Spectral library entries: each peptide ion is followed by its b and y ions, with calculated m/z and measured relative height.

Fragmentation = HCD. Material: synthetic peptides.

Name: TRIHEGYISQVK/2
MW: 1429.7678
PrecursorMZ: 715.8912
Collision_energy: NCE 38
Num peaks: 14
147.113 78 y1
246.181 44 y2
347.685 37 b6^2
429.217 99 b7^2
461.272 27 y4
485.759 29 b8^2
508.299 41 b4
529.275 18 b9^2
637.342 20 b5
694.363 25 b6
857.426 100 b7
970.510 22 b8
1057.542 47 b9
1185.601 50 b10

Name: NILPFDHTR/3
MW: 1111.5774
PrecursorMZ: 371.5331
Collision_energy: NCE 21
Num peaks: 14
175.119 1 y1
207.116 1 y3^2
228.134 7 b2
264.630 1 y4^2
276.167 1 y2
338.164 4 y5^2
341.218 1 b3
386.690 100 y6^2
413.226 4 y3
443.233 41 y7^2
499.775 1 y8^2
528.253 6 y4
675.321 11 y5
772.374 7 y6

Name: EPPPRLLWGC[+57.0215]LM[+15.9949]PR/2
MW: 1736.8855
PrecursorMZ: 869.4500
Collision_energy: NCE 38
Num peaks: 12
175.119 23 y1
227.103 10 b2
272.172 25 y2
324.155 4 b3
532.291 5 y4
749.343 5 y6
756.402 6 y12^2
804.929 100 y13^2
935.423 6 y7
1161.591 4 y9
1206.609 5 b10
1319.693 7 b11

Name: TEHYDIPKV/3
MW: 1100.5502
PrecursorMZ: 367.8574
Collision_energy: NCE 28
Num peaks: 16
118.086 10 y1
172.121 10 y3^2
184.582 2 b3^2
231.098 3 b2
246.181 38 y2
323.627 15 b5^2
343.234 100 y3
368.156 33 b3
436.237 7 y7^2
456.318 7 y4
500.759 5 y8^2
531.220 5 b4
571.345 4 y5
646.247 68 b5
734.408 11 y6
759.331 7 b6

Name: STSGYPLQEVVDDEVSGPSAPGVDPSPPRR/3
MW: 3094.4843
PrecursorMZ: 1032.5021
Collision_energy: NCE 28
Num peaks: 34
175.119 9 y1
189.087 10 b2
263.166 2 y4^2
333.140 10 b4
355.209 31 y6^2
412.722 2 y7^2
496.204 7 b5
525.326 3 y4
539.294 10 y10^2
574.812 2 y11^2
593.257 1 b6
612.358 1 y5
666.855 2 y13^2
695.365 3 y14^2
706.341 1 b7
709.410 94 y6
738.881 5 y15^2
788.416 5 y16^2
824.437 1 y7
852.937 15 y17^2
910.450 19 y18^2
967.964 9 y19^2
1017.498 18 y20^2
1067.032 15 y21^2
1077.580 3 y10
1131.553 19 y22^2
1195.583 15 y23^2
1252.125 11 y24^2
1300.651 100 y25^2
1382.183 2 y26^2
1389.723 1 y14
1410.694 5 y27^2
1454.210 3 y28^2
1704.866 1 y17

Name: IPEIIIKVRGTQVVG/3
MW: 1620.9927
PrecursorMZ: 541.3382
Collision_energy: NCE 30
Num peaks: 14
175.108 36 y2
211.144 15 b2
340.187 32 b3
453.271 28 b4
566.355 19 b5
610.890 4 b11^2
641.914 5 y12^2
674.919 100 b12^2
679.439 6 b6
706.435 4 y13^2
724.453 91 b13^2
754.962 37 y14^2
943.568 5 y9
1056.652 6 y10

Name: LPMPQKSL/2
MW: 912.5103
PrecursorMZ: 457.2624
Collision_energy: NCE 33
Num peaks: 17
132.102 5 y1
211.144 22 b2
219.134 8 y2
286.674 12 y5^2
342.185 3 b3
347.229 25 y3
352.194 2 y6^2
391.715 2 b7^2
400.720 19 y7^2
439.237 1 b4
475.287 5 y4
567.296 2 b5
572.340 100 y5
695.391 2 b6
703.381 22 y6
782.423 1 b7
800.433 11 y7

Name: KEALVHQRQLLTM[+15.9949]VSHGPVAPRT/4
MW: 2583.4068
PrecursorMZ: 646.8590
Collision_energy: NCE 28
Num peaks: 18
120.066 19 y1
349.203 12 y7^2
417.733 24 y8^2
444.257 9 y4
481.780 8 b8^2
522.292 10 b13^3
630.012 14 b16^3
636.348 13 y17^3
649.019 43 b17^3
682.034 27 y18^3
697.399 52 y7
715.057 20 y19^3
752.751 18 y20^3
776.430 65 y21^3
819.445 100 y22^3
832.469 22 b14^2
834.458 11 y8
875.985 22 b15^2

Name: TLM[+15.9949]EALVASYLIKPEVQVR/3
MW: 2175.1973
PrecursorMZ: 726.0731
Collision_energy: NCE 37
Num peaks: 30
175.119 12 y1
215.139 17 b2
274.187 2 y2
362.174 6 b3
402.246 4 y3
428.256 6 y7^2
491.217 2 b4
501.314 12 y4
541.340 2 y9^2
562.254 3 b5
622.872 3 y10^2
630.357 4 y5
666.388 5 y11^2
675.338 3 b6
701.906 8 y12^2
727.410 100 y6
751.440 9 y13^2
774.407 1 b7
807.983 5 y14^2
843.501 3 y15^2
855.505 47 y7
908.022 4 y16^2
968.589 33 y8
981.540 1 y17^2
1081.673 19 y9
1244.736 9 y10
1331.768 13 y11
1402.805 19 y12
1501.874 5 y13
1614.958 1 y14

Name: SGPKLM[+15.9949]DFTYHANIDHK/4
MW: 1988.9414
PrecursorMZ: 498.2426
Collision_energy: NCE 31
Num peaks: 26
145.061 56 b2
147.113 36 y1
284.172 100 y2
315.668 9 b6^2
370.208 9 b4
373.181 12 b7^2
399.199 9 y3
417.714 30 y7^2
483.293 32 b5
499.246 33 y8^2
540.921 2 y13^3
549.770 34 y9^2
583.619 12 y14^3
615.970 49 y15^3
623.304 26 y10^2
626.326 26 y5
630.328 10 b6
634.977 23 y16^3
680.818 22 y11^2
697.363 46 y6
739.840 3 b13^2
745.355 37 b7
754.335 4 y12^2
810.877 36 y13^2
834.422 28 y7
997.485 10 y8

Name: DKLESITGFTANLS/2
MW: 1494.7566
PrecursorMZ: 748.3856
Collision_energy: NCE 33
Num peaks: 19
106.050 15 y1
219.134 81 y2
244.129 63 b2
333.177 15 y3
357.213 48 b3
486.256 80 b4
505.262 9 y5
546.782 25 b10^2
573.288 44 b5
582.301 9 b11^2
639.322 12 b12^2
686.372 60 b6
695.864 24 b13^2
787.420 46 b7
844.441 40 b8
991.509 57 b9
1092.557 41 b10
1163.594 54 b11
1277.637 100 b12